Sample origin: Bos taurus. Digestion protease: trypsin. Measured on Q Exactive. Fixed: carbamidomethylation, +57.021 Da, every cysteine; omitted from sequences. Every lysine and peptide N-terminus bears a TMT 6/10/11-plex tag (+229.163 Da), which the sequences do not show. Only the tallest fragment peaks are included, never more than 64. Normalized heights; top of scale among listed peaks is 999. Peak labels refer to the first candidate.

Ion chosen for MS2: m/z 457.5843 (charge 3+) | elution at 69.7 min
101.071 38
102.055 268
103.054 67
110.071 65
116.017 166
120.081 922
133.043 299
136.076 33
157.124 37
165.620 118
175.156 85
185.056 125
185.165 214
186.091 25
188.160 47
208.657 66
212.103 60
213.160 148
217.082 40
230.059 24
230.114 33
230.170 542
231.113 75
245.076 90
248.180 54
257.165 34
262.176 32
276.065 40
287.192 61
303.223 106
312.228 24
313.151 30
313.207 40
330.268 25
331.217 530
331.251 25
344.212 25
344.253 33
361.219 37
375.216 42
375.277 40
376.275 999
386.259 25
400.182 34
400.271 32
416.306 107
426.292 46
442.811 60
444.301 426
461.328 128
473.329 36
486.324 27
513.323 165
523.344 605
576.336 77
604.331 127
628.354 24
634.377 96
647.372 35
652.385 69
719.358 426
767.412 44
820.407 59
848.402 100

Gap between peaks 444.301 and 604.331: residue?
That is a gap of 160.030, so it matches cysteine (C) with carbamidomethylation (residue mass 160.031).

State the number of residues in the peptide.
It has 7 residues.

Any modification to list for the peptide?
No.

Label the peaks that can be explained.
376.275: y1 +K | 523.344: y2 +F | 262.176: y2^2 | 652.385: y3 +E | 767.412: y4 +D | 331.217: b1 +T | 444.301: b2 +L | 604.331: b3 +C | 719.358: b4 +D | 848.402: b5 +E | 634.377: y3-H2O | 426.292: b2-H2O | 303.223: a1 | 416.306: a2 | 576.336: a3 | 820.407: a5 | 217.082: DE-CO internal | 245.076: DE internal | 276.065: CD internal | 102.055: imm E | 120.081: imm F | 133.043: imm C(cam) | 230.170: intact tag

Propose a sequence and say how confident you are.
TLCDEFK - very strong, 99%

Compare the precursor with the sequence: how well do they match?
Taking 457.5845 as the calculated m/z, the error equals -0.5 ppm.

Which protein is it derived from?
Albumin (ALB, P02769), residues 145 to 151.